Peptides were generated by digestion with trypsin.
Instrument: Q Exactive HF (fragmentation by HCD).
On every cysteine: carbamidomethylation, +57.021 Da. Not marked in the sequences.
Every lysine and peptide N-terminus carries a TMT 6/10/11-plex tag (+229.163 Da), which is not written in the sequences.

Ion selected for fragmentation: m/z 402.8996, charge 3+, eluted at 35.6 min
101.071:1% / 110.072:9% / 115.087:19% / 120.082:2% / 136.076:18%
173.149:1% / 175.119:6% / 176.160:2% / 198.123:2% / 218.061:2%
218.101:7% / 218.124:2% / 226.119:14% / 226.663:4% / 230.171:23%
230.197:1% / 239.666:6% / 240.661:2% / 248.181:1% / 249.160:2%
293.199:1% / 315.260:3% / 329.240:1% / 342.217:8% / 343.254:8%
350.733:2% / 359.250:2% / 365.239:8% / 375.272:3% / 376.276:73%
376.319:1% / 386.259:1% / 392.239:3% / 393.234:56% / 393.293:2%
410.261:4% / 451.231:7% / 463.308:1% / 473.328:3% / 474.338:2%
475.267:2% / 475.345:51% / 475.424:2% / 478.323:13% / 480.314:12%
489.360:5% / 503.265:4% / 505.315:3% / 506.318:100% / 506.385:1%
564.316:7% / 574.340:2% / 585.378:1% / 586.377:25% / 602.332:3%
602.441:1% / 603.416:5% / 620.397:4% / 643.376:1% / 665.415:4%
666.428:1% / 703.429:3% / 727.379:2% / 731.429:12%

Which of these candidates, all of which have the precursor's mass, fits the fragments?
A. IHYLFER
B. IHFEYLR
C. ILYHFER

The answer is A.

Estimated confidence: confident
Interpreted peaks:
- 175.119: y1
- 451.231: y3
- 226.119: y3++
- 564.316: y4
- 727.379: y5
- 343.254: b1
- 480.314: b2
- 240.661: b2++
- 643.376: b3
- 315.260: a1
- 110.072: H immonium
- 120.082: F immonium
- 136.076: Y immonium
- 230.171: intact tag